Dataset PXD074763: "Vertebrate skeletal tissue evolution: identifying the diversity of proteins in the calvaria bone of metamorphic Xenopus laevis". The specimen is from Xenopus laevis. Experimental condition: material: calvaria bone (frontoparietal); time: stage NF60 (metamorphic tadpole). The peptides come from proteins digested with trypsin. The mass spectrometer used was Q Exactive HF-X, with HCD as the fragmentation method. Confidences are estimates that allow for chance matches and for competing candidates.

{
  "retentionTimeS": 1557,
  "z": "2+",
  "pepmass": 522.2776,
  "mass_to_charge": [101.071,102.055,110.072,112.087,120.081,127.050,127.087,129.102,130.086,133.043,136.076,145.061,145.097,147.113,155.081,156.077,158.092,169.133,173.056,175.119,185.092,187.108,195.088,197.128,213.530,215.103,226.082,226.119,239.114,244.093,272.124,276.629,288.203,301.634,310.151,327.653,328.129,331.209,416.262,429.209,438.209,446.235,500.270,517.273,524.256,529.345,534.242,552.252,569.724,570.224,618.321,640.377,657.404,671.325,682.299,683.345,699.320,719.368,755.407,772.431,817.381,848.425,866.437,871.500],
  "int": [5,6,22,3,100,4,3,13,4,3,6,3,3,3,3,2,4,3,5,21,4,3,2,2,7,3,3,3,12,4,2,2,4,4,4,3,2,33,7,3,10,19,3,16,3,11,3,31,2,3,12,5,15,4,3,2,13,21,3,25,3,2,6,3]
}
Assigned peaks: y1 +R = 175.12, y2 +L = 288.20, y3 +Q = 416.26, y4 +L = 529.35, y5 +Q = 657.40, y6 +D = 772.43, y7 +V = 871.50, b2 +GD = 173.06, b3 +V = 272.12, y1-NH3 = 158.09, y5-NH3 = 640.38, y6-NH3 = 755.41, a2 = 145.06, imm Q = 101.07, imm R-NH3 = 112.09
Proposed sequence: GDVDQLQLR (0.99)
Modified residues: none | Calculated monoisotopic mass: 1042.5407 Da | Precursor mass error: -0.1 ppm | Share of listed intensity explained: 22% | Backbone bonds with an ion: 7 of 8 | Observed mass: 1042.541 Da | Order taken from the database: G1-D2